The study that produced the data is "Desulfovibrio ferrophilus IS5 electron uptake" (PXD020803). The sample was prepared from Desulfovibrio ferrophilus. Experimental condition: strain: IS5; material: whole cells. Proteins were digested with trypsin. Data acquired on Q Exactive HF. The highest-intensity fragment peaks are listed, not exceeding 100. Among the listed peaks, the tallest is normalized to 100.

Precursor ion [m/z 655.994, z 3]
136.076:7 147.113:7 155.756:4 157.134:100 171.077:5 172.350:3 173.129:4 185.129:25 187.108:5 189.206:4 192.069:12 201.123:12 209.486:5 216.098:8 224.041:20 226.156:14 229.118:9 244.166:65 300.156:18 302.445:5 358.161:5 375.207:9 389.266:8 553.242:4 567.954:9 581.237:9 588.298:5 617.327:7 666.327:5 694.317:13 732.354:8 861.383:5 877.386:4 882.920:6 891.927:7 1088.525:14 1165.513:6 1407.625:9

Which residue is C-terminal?
Lysine, i.e. K.

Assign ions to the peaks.
147.113	y1 +K
244.166	y2 +P
375.207	y3 +M
617.327	y5 +IE
732.354	y6 +D
1088.525	y9 +NIE
185.129	b2 +AL
300.156	b3 +D
226.156	y2-H2O
882.920	y15-NH3^2
666.327	b12-H2O^2
157.134	a2
201.123	internal LD-CO
229.118	internal LD
358.161	internal IED

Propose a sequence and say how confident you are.
ALDVNDHINIEDIEMPK [99%]